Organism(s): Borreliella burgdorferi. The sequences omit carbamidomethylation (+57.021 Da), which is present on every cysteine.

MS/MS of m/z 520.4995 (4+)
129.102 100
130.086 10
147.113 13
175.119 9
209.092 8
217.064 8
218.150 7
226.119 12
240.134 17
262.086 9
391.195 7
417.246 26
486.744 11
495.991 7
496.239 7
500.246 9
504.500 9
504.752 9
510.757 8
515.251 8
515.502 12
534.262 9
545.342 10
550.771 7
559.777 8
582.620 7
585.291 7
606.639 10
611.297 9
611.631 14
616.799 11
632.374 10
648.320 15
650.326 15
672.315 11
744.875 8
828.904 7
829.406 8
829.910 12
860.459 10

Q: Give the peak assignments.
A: y1 at 175.119, y3 at 417.246, y4 at 545.342, y5 at 632.374, y7 at 860.459, y9++ at 559.777, y10++ at 616.799, y12++ at 744.875, y15+++ at 606.639, b2 at 262.086, y8-NH3++ at 486.744, y9-H2O++ at 550.771, y11-NH3++ at 672.315, p-CH4SO++++ at 504.500, int EKQN at 500.246, p-CH4SO++++ iso1 at 504.752

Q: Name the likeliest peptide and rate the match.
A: M[Oxidation]NSLEKQNEENNSKLER - 99%